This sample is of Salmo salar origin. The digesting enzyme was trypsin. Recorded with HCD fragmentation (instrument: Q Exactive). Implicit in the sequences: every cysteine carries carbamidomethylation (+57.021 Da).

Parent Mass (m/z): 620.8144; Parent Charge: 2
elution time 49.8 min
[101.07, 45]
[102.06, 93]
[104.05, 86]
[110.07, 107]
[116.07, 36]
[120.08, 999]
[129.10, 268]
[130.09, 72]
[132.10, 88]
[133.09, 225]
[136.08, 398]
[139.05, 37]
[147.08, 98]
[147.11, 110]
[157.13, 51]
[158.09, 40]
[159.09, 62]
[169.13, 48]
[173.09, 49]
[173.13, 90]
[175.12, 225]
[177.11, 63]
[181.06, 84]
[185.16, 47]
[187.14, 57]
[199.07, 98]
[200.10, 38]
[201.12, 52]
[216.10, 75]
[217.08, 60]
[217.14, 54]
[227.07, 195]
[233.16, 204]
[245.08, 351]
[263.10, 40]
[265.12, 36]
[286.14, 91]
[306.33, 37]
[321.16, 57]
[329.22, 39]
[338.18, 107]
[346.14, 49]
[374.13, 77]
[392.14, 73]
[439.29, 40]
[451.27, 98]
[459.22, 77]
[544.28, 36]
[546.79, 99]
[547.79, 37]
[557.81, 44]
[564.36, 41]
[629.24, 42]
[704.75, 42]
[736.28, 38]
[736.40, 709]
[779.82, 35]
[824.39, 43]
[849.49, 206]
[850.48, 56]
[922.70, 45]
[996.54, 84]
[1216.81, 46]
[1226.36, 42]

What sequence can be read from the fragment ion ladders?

Precursor at m/z 620.8144 and 2+, hence neutral mass 1239.614 Da.

y series, read from the C-terminus, beginning at water plus a proton (19.018):
y1 175.12: +156.10 = R
y2 338.18: +163.06 = Y
y3 451.27: +113.09 = L/I
y4 564.36: +113.09 = L/I
y6 736.40: +172.04 = maybe D + G; order not shown
y7 849.49: +113.09 = L/I
y8 996.54: +147.05 = F
MH+ - last y ion: 244.08 = maybe D + E, or M(+15.99) + P; order not shown

b-ion series, N-terminus onward, starting at 1.007 (a proton):
b2 245.08: +244.07 = maybe D + E, or M(+15.99) + P; order not shown
b3 392.14: +147.06 = F

Putting the steps together: {244.07}FL{172.04}LLYR. This is not a full sequence. I and L are not distinguished.

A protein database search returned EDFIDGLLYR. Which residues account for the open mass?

244.07 = ED (calculated 244.070)
172.04 = DG (calculated 172.048)
The peptide's calculated mass is 1239.614 Da.

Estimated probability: 99%
Labelled peaks: 120.08 [immonium F], 736.40 [y6], 136.08 [immonium Y], 245.08 [b2], 175.12 [y1], 849.49 [y7], 227.07 [b2-H2O], 338.18 [y2], 451.27 [y3], 102.06 [a1], 286.14 [internal IDG], 996.54 [y8], 374.13 [b3-H2O], 392.14 [b3], 217.08 [a2], 321.16 [y2-NH3], 564.36 [y4], 263.10 [internal DF], 158.09 [y1-NH3], 547.79 [y9-NH3++]